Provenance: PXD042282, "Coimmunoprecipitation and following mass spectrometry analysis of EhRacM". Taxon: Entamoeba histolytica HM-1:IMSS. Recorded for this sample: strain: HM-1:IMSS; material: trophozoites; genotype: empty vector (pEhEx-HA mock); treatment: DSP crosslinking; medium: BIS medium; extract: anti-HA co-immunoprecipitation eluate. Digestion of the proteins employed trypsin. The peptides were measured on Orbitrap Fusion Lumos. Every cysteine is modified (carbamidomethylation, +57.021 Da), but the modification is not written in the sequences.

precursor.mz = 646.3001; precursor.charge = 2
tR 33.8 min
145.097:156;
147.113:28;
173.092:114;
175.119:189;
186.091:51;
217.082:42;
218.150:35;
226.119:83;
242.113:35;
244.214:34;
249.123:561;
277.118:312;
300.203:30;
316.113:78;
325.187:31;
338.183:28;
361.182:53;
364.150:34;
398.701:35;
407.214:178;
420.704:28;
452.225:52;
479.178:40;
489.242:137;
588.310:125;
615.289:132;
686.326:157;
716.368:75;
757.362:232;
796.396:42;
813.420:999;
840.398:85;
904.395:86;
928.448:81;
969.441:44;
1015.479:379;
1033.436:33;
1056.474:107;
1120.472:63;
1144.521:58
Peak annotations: 175.119 y1, 217.082 internal ES, 226.119 internal PQ, 249.123 a2, 277.118 b2, 325.187 internal PQV, 361.182 y3, 364.150 b3, 398.701 y7-NH3 2+, 407.214 y7 2+, 479.178 b4, 489.242 y4, 588.310 y5, 716.368 y6, 796.396 y7-NH3, 813.420 y7, 928.448 y8, 1015.479 y9, 1144.521 y10
Top hit: FESDPQVQADR
Estimated probability: 99%
Modified residues: none; Elemental formula: C54H82N16O21; Monoisotopic mass: 1290.5840 Da; Protein match: Uncharacterized protein (EHI_068670, C4LU57); Location: 124-134; Order taken from the database: A9-D10
Looks chimeric with: TASEM[Oxidation]AAYNYR [z=2] - 173.092 b2, 338.183 y2, 452.225 y3, 615.289 y4, 686.326 y5, 757.362 y6, 904.395 y7, 1033.436 y8, 1120.472 y9